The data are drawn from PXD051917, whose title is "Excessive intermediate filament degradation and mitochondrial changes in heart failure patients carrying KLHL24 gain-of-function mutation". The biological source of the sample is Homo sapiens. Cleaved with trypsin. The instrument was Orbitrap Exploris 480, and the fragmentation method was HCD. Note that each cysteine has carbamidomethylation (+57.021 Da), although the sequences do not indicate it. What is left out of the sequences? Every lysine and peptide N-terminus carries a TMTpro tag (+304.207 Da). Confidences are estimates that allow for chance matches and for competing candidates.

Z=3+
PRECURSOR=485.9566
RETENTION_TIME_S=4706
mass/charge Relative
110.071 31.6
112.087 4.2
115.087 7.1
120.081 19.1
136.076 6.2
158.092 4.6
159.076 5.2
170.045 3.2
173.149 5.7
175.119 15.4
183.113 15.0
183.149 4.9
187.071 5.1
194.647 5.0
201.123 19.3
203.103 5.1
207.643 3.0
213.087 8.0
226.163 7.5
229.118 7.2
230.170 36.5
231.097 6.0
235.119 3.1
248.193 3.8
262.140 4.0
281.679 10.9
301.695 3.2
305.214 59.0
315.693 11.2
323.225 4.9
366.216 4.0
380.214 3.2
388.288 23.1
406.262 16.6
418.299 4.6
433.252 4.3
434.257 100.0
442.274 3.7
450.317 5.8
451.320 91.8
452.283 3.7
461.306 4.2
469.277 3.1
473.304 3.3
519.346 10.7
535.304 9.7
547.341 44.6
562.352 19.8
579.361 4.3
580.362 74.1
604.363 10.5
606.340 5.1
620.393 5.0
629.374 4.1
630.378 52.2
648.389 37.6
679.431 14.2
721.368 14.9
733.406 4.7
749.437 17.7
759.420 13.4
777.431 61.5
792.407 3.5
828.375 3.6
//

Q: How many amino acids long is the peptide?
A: 7 residues in total.

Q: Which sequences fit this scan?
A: ELTEVEK - highly likely, 90%; alternatively EITEVEK - less likely, 5%
The I/L forms fit the peaks equally well.

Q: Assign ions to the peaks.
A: [(451.32, "y1 +K"), (226.16, "y1^2"), (580.36, "y2 +E"), (679.43, "y3 +V"), (434.26, "b1 +E"), (547.34, "b2 +L"), (648.39, "b3 +T"), (777.43, "b4 +E"), (562.35, "y2-H2O"), (281.68, "y2-H2O^2"), (630.38, "b3-H2O"), (759.42, "b4-H2O"), (406.26, "a1"), (519.35, "a2"), (620.39, "a3"), (749.44, "a4"), (201.12, "internal EV-CO"), (203.10, "internal TE-CO"), (213.09, "internal TE-H2O"), (229.12, "internal EV"), (231.10, "internal TE"), (305.21, "whole tag")]